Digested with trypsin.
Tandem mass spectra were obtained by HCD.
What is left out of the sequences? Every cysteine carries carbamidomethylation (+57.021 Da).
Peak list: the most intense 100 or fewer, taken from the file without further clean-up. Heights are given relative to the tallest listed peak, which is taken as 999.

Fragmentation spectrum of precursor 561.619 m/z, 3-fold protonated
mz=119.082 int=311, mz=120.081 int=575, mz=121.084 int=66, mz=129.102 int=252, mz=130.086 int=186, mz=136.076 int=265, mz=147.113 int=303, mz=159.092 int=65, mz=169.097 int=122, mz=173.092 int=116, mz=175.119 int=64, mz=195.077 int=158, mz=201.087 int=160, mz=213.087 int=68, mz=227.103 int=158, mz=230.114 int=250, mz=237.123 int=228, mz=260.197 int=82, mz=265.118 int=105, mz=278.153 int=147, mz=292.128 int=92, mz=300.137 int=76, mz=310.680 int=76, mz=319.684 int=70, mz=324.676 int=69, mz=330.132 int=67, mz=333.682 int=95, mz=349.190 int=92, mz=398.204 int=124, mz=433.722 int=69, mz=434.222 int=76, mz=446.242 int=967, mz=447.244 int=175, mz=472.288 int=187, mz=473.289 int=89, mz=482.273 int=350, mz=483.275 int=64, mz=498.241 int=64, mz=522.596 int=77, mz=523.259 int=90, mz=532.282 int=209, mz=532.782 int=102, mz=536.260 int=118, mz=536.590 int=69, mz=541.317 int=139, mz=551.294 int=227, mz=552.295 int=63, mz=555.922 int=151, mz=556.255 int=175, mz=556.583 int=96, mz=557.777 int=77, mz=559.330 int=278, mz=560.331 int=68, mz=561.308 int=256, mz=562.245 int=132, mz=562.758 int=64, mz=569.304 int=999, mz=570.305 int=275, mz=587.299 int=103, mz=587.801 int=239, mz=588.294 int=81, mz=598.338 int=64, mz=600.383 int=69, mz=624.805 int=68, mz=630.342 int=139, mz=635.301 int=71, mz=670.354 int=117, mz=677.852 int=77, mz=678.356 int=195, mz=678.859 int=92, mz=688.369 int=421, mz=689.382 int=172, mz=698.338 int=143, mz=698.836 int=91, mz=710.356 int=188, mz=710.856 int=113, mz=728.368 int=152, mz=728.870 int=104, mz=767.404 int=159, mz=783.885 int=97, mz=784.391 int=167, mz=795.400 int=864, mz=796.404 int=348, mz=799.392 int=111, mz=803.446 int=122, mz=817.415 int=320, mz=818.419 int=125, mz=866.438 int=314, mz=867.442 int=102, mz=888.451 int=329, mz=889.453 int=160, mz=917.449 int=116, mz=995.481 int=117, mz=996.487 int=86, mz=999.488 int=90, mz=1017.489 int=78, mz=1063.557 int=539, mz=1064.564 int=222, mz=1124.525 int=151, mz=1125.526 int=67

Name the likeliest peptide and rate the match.
RPLDSPEAEELPAMK
Estimated probability: 99%
Competing matches: none found

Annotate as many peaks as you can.
129.102 [y1-H2O], 130.086 [y1-NH3], 147.113 [y1], 169.097 [internal PA], 173.092 [internal EA-CO], 175.119 [b3-H2O^2], 201.087 [internal EA], 227.103 [internal PE], 278.153 [y2], 300.137 [internal PAM], 324.676 [b6-H2O^2], 330.132 [internal EAE], 333.682 [b6^2], 349.190 [y3], 398.204 [b7^2], 433.722 [b8^2], 434.222 [b8^2 M+1], 446.242 [y4], 447.244 [y4 M+1], 482.273 [b4], 483.275 [b4 M+1], 498.241 [b9^2], 551.294 [b5-H2O], 552.295 [b5-H2O M+1], 557.777 [y10^2], 559.330 [y5], 560.331 [y5 M+1], 569.304 [b5], 570.305 [b5 M+1], 670.354 [y6-H2O], 688.369 [y6], 767.404 [a7], 795.400 [b7], 796.404 [b7 M+1], 817.415 [y7], 818.419 [y7 M+1], 866.438 [b8], 867.442 [b8 M+1], 888.451 [y8], 889.453 [y8 M+1], 995.481 [b9], 996.487 [b9 M+1], 999.488 [y9-H2O], 1017.489 [y9], 1124.525 [b10], 1125.526 [b10 M+1]

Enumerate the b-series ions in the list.
b4, b5, b6, b7, b8, b9 and b10.